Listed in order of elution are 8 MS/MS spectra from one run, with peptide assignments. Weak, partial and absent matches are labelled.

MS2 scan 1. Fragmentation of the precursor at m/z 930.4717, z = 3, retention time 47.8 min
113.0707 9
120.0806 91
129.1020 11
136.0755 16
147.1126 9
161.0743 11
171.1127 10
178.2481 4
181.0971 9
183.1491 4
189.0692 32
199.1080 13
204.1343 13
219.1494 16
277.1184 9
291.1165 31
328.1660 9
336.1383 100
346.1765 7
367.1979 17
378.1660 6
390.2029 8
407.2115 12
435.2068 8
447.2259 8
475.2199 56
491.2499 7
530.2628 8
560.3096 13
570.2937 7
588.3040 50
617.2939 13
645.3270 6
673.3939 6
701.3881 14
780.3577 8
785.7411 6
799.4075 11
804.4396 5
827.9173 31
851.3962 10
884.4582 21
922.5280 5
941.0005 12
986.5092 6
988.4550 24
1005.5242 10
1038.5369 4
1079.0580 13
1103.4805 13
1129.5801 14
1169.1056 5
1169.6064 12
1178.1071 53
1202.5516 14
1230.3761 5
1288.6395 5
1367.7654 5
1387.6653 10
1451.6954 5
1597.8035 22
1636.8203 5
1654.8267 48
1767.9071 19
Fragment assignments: 147.1126 -> y1 +K; 204.1343 -> y2 +G; 367.1979 -> y3 +Y; 530.2628 -> y4 +Y; 617.2939 -> y5 +S; 780.3577 -> y6 +Y; 851.3962 -> y7 +A; 988.4550 -> y8 +H; 1103.4805 -> y9 +D; 1202.5516 -> y10 +V; 1387.6653 -> y11 +K[+57.0215]; 1597.8035 -> y13 +PI; 799.4075 -> y13(2+); 1654.8267 -> y14 +G; 827.9173 -> y14(2+); 1767.9071 -> y15 +I; 884.4582 -> y15(2+); 941.0005 -> y16(2+) +I; 1079.0580 -> y18(2+) +FE; 1129.5801 -> y19(2+) +T; 1178.1071 -> y20(2+) +P; 189.0692 -> b2 +GM; 336.1383 -> b3 +F; 435.2068 -> b4 +V; 1005.5242 -> b18(2+); 129.1020 -> y1-H2O; 1636.8203 -> y14-H2O; 1169.1056 -> y20-H2O(2+); 161.0743 -> a2; 407.2115 -> a4; 171.1127 -> internal-IG; 181.0971 -> internal-PT-H2O; 199.1080 -> internal-PT; 277.1184 -> internal-FE; 328.1660 -> internal-PTF-H2O; 346.1765 -> internal-PTF; 378.1660 -> internal-TFE; 390.2029 -> internal-FEI; 475.2199 -> internal-PTFE; 491.2499 -> internal-TFEI; 588.3040 -> internal-PTFEI; 701.3881 -> internal-PTFEII; 120.0806 -> immonium F; 136.0755 -> immonium Y; 1169.6064 -> y20-H2O(2+) M+1
Putative peptide: GMFVPTFEIIGPIK[+57.0215]VDHAYSYYGK, probability 90%
Mass error: -0.1 ppm; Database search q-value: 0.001; Residues the ladder does not order: G1-M2, F7-E8, P12-I13

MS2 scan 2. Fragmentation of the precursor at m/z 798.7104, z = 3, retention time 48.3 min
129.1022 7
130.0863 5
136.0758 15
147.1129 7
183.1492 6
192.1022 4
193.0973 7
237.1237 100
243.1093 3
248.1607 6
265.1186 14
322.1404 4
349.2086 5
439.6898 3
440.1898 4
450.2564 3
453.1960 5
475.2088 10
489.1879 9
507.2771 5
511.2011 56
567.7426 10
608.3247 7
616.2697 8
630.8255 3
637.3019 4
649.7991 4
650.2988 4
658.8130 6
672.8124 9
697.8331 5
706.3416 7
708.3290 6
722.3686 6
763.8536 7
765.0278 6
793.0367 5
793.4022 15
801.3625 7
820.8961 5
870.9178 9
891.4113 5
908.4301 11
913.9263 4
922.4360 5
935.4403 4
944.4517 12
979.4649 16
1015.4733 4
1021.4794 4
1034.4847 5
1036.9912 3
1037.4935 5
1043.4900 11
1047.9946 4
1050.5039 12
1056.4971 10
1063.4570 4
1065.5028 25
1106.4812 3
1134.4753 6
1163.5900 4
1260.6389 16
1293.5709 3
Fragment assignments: 147.1129 -> y1 +K; 248.1607 -> y2 +T; 349.2086 -> y3 +T; 450.2564 -> y4 +T; 507.2771 -> y5 +G; 608.3247 -> y6 +T; 722.3686 -> y7 +N; 793.4022 -> y8 +A; 908.4301 -> y9 +D; 979.4649 -> y10 +A; 1050.5039 -> y11 +A; 1163.5900 -> y12 +L; 1260.6389 -> y13 +P; 630.8255 -> y13(2+); 763.8536 -> y15(2+) +D[+37.9469]L; 870.9178 -> y17(2+) +TI; 944.4517 -> y18(2+) +F; 1036.9912 -> y20(2+) +GQ; 1065.5028 -> y21(2+) +G; 765.0278 -> y22(3+) +Y; 265.1186 -> b2 +TY; 322.1404 -> b3 +G; 1134.4753 -> b10; 129.1022 -> y1-H2O; 130.0863 -> y1-NH3; 891.4113 -> y9-NH3; 935.4403 -> y18-H2O(2+); 1056.4971 -> y21-H2O(2+); 237.1237 -> a2; 1106.4812 -> a10; 793.0367 -> precursor-NH3(3+); 243.1093 -> internal-GGQ; 136.0758 -> immonium Y; 1037.4935 -> y20(2+) M+1
Putative peptide: TYGGQFTIDLPLAADANTGTTTK with a calcium ion in place of two protons (+37.947 Da) (unlocalised), probability 90%

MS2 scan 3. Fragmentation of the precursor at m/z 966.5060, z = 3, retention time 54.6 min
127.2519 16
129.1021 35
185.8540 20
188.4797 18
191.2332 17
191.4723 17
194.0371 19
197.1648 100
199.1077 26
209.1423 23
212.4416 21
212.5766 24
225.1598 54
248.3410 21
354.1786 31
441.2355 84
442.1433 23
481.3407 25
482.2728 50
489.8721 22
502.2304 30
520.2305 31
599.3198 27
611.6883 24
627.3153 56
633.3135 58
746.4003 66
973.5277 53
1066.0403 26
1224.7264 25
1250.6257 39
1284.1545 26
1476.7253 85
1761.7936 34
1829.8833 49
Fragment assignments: 520.2305 -> y4; 633.3135 -> y5 +I; 746.4003 -> y6 +L; 973.5277 -> y8 +NI; 1250.6257 -> y10 +NY; 1476.7253 -> y12 +PE; 1829.8833 -> y16; 225.1598 -> b2 +[+26.0157]-VV; 441.2355 -> b4 +TD; 627.3153 -> b5 +W; 197.1648 -> a2; 599.3198 -> a5; 354.1786 -> internal-PNAA; 502.2304 -> internal-VTDW
Putative peptide: [+26.0157]-VVTDWVTIKPNAAPENYNILIC[+57.0215]GQR, probability 40%

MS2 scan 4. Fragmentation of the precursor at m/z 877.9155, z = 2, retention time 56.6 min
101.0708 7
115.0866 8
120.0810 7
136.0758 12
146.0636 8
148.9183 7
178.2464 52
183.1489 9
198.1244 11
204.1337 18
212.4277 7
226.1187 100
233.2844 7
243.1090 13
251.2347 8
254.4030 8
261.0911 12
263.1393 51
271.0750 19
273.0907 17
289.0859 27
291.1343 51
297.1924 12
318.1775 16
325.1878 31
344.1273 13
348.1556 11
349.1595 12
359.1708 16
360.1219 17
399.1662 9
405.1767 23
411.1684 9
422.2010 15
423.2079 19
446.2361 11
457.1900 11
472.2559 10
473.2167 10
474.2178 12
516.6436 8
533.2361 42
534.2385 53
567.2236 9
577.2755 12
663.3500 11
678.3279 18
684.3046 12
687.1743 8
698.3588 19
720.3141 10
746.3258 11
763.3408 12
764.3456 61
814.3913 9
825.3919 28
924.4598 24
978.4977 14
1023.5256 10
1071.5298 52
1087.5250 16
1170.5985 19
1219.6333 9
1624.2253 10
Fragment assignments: 204.1337 -> y2 +GK; 318.1775 -> y3 +N; 446.2361 -> y4 +Q; 577.2755 -> y5 +M; 678.3279 -> y6 +T; 825.3919 -> y7 +F; 924.4598 -> y8 +V; 1071.5298 -> y9 +F; 1170.5985 -> y10 +V; 698.3588 -> y12(2+) +PQ; 289.0859 -> b2 +[+42.0106]-MD; 360.1219 -> b3 +A; 684.3046 -> b6 +PQV; 271.0750 -> b2-H2O; 567.2236 -> b5-H2O; 146.0636 -> a1; 261.0911 -> a2; 325.1878 -> internal-PQV; 472.2559 -> internal-PQVF; 101.0708 -> immonium Q; 120.0810 -> immonium F
Putative peptide: [+42.0106]-MDAPQVFVFTMQNGK, probability 75%

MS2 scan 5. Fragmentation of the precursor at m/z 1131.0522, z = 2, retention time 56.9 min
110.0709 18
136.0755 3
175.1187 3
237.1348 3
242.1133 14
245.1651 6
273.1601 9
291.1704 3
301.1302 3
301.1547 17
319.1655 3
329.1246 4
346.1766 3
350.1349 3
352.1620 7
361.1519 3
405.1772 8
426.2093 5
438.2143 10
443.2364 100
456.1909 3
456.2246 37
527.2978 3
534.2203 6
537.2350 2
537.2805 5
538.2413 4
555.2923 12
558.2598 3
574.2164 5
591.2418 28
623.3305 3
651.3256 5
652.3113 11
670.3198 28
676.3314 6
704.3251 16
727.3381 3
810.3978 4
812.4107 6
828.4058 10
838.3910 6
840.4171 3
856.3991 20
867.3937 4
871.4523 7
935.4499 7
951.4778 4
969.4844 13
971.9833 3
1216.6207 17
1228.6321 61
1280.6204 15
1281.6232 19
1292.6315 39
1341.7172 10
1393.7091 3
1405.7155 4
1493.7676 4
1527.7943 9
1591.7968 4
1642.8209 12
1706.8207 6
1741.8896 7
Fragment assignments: 175.1187 -> y1 +R; 443.2364 -> y4 +PNG; 558.2598 -> y5 +D; 1292.6315 -> y11; 1405.7155 -> y12 +I; 1591.7968 -> y13 +W; 1706.8207 -> y14 +D; 971.9833 -> y16(2+) +HV; 319.1655 -> b2 +[+42.0106]-LY; 456.2246 -> b3 +H; 555.2923 -> b4 +V; 670.3198 -> b5 +D; 856.3991 -> b6 +W; 969.4844 -> b7 +I; 426.2093 -> y4-NH3; 1228.6321 -> y11-CH4SO; 1341.7172 -> y12-CH4SO; 1527.7943 -> y13-CH4SO; 1642.8209 -> y14-CH4SO; 1741.8896 -> y15-CH4SO; 301.1547 -> b2-H2O; 438.2143 -> b3-H2O; 537.2805 -> b4-H2O; 652.3113 -> b5-H2O; 838.3910 -> b6-H2O; 951.4778 -> b7-H2O; 291.1704 -> a2; 527.2978 -> a4; 828.4058 -> a6; 237.1348 -> internal-HV; 301.1302 -> internal-YH; 352.1620 -> internal-HVD; 538.2413 -> internal-HVDW; 110.0709 -> immonium H; 136.0755 -> immonium Y
Putative peptide: [+42.0106]-LYHVDWIPTM[+15.9949]YLIDPNGR, probability 85%
Mass error: -3.9 ppm; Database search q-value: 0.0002; Residues the ladder does not order: L1-Y2, P8-I13, P15-G17

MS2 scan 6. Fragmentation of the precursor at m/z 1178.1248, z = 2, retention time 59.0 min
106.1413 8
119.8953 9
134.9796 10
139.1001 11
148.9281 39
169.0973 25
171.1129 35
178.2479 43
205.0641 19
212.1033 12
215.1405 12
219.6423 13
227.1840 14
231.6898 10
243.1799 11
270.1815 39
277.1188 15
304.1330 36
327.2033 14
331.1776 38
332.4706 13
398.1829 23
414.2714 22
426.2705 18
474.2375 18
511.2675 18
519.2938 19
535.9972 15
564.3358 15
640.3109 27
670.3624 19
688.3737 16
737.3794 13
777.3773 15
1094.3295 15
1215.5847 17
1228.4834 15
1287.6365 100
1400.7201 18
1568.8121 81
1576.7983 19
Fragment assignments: 519.2938 -> y4; 777.3773 -> y6 +EE; 1287.6365 -> y10; 1400.7201 -> y11 +I; 1568.8121 -> y13 +PA; 171.1129 -> b2 +VA; 270.1815 -> b3 +V; 426.2705 -> b5 +VG; 331.1776 -> y2-H2O; 304.1330 -> internal-VGM[+15.9949]; 327.2033 -> internal-AVVG; 398.1829 -> internal-PNW; 511.2675 -> internal-IPNW; 640.3109 -> internal-PNWLE
Putative peptide: VAVVGM[+15.9949]LTPAIPNWLEEGLW[+15.9949]K, probability 35%

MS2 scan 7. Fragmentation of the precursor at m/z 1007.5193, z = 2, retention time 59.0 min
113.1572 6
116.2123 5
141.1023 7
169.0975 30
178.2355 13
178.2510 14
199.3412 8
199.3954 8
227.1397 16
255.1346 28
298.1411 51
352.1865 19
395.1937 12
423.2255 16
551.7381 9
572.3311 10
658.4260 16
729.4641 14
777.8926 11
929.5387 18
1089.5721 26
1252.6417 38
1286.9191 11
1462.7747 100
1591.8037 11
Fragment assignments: 658.4260 -> y6; 729.4641 -> y7 +A; 929.5387 -> y9 +AE; 1089.5721 -> y10 +C[+57.0215]; 1252.6417 -> y11 +Y; 1462.7747 -> y13 +PI; 1591.8037 -> y14 +E; 255.1346 -> b2 +[+26.0157]-LD; 352.1865 -> b3 +P; 423.2255 -> b4 +A; 227.1397 -> a2; 141.1023 -> internal-PA-CO; 169.0975 -> internal-PA; 298.1411 -> internal-PAE; 395.1937 -> internal-PAEP
Putative peptide: [+26.0157]-LDPAEPIYC[+57.0215]AEAGSLLLR, probability 90%
Mass error: -0.0 ppm; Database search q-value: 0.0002; Residues the ladder does not order: L1-D2, P6-I7, A10-E11, G13-R18

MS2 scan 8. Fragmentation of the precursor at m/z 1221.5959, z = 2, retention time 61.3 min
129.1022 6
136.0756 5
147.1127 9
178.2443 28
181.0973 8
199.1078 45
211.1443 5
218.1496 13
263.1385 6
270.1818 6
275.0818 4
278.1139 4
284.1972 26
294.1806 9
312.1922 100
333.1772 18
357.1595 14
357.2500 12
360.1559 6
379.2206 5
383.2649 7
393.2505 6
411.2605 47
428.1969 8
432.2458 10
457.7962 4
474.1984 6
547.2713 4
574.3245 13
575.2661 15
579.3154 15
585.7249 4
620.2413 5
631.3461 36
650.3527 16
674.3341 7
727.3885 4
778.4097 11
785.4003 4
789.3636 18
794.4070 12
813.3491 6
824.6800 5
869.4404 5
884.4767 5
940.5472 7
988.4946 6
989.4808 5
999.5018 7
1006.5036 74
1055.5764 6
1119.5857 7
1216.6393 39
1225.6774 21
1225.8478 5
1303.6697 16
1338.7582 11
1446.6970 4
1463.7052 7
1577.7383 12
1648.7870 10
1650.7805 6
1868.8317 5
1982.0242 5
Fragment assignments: 147.1127 -> y1 +K; 218.1496 -> y2 +A; 333.1772 -> y3 +D; 432.2458 -> y4 +V; 579.3154 -> y5 +F; 650.3527 -> y6 +A; 778.4097 -> y7 +Q; 1006.5036 -> y9 +PM; 1119.5857 -> y10 +L; 1216.6393 -> y11 +P; 1303.6697 -> y12 +S; 1463.7052 -> y13 +C[+57.0215]; 1577.7383 -> y14 +N; 1648.7870 -> y15 +A; 199.1078 -> b2 +[+42.0106]-VG; 312.1922 -> b3 +I; 411.2605 -> b4 +V; 574.3245 -> b5 +Y; 631.3461 -> b6 +G; 794.4070 -> b7 +Y; 129.1022 -> y1-H2O; 988.4946 -> y9-H2O; 989.4808 -> y9-NH3; 181.0973 -> b2-H2O; 294.1806 -> b3-H2O; 393.2505 -> b4-H2O; 284.1972 -> a3; 383.2649 -> a4; 211.1443 -> internal-PL; 263.1385 -> internal-VY; 270.1818 -> internal-GIV; 275.0818 -> internal-NC[+57.0215]; 357.1595 -> internal-PMQ; 428.1969 -> internal-PMQA; 575.2661 -> internal-PMQAF; 674.3341 -> internal-PMQAFV; 136.0756 -> immonium Y
Putative peptide: [+42.0106]-VGIVYGYANC[+57.0215]SPLPMQAFVDAK, probability 90%
Mass error: +0.5 ppm; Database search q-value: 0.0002; Residues the ladder does not order: V1-G2, P14-M15

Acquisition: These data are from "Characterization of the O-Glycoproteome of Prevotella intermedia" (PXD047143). Biological source: Prevotella intermedia ATCC 25611 = DSM 20706. Sample details: strain: ATCC 25611. Protease for the digest: trypsin. Acquisition instrument: Orbitrap Fusion Lumos.